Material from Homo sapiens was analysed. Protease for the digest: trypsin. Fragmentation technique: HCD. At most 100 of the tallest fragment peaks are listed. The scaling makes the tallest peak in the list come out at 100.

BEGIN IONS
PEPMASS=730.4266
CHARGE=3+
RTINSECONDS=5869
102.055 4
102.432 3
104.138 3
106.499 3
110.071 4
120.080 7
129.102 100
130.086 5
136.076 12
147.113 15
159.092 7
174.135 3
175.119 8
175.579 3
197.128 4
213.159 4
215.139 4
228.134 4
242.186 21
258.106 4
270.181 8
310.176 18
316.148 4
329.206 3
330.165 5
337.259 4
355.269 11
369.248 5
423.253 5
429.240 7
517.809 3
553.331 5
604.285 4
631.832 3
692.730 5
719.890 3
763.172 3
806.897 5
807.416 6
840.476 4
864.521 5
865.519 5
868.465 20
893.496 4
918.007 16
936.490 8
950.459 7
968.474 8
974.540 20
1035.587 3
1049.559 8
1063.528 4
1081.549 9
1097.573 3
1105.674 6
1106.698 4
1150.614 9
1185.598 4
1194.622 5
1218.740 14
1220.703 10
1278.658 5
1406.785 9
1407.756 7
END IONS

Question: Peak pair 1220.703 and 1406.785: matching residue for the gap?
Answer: A difference of 186.082 is observed; it matches tryptophan (W), residue mass 186.079.

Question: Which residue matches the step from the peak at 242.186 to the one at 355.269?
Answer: That is a gap of 113.083, so it matches leucine or isoleucine (L/I) (residue mass 113.084).

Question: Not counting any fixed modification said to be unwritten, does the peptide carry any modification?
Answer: No, none to report.

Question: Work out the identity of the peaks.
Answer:
| m/z | ion |
|---|---|
| 147.11 | y1 +K |
| 310.18 | y2 +Y |
| 423.25 | y3 +L |
| 864.52 | y7 |
| 517.81 | y9^2+ +GI |
| 1105.67 | y10 +A |
| 553.33 | y10^2+ |
| 1220.70 | y11 +D |
| 1406.79 | y12 +W |
| 868.47 | y15^2+ +SEL |
| 918.01 | y16^2+ +V |
| 974.54 | y17^2+ +L |
| 692.73 | y18^3+ +K |
| 242.19 | b2 +LK |
| 355.27 | b3 +L |
| 129.10 | y1-H2O |
| 130.09 | y1-NH3 |
| 337.26 | b3-H2O |
| 316.15 | internal VSE |
| 330.17 | internal SEL |
| 102.06 | E immonium |
| 136.08 | Y immonium |
| 159.09 | W immonium |
| 865.52 | y7 13C |

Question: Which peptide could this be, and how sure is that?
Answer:
1. LKLVSELWDAGIKAELLYK, 99%